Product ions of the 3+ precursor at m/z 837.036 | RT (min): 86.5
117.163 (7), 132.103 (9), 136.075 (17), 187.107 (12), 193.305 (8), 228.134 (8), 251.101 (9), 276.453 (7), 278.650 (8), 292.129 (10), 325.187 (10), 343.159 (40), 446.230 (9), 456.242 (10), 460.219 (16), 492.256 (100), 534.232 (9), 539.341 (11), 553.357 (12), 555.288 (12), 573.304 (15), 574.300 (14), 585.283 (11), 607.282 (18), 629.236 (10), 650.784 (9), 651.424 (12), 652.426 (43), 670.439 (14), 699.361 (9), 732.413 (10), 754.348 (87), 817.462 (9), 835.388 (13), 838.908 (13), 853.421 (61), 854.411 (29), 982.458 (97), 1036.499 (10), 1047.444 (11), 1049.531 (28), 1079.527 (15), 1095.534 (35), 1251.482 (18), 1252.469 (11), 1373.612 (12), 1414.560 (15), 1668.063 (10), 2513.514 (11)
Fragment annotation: y4 at 492.256, y5 +D at 607.282, y6 +F at 754.348, y7 +V at 853.421, y8 +E at 982.458, y9 +I at 1095.534, y11 +DY at 1373.612, b3 +DVQ at 343.159, b4 +L at 456.242, b5 +E at 585.283, b11 at 1251.482, b12 +Y at 1414.560, y7-H2O at 835.388, a2 at 187.107, int. VQ at 228.134, immonium Y at 136.075
Leading candidate: DVQLEGGC[Carbamidomethyl]NYDYIEVFDGPYR - high
Bonds covered: 11 of 20
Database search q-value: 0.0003
From protein: Scavenger receptor cysteine-rich domain-containing protein DMBT1 (DMBT1, Q9UGM3)
Position in protein: 2052-2072
Taxon: Homo sapiens

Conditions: Sample source (organism): Homo sapiens. Global proteomics of tracheal aspirate and plasma from intubated extremely premature infants with lung injury, to find the composition and origin of lung fluid proteins and candidate biomarkers of later respiratory outcome. This deposit contains tracheal aspirate and plasma runs from different infants. Conditions of this sample: material: tracheal aspirate; clinical group: intubated premature infant with lung injury. The digesting enzyme was trypsin. Fragmentation was carried out by HCD, with Q Exactive as the instrument.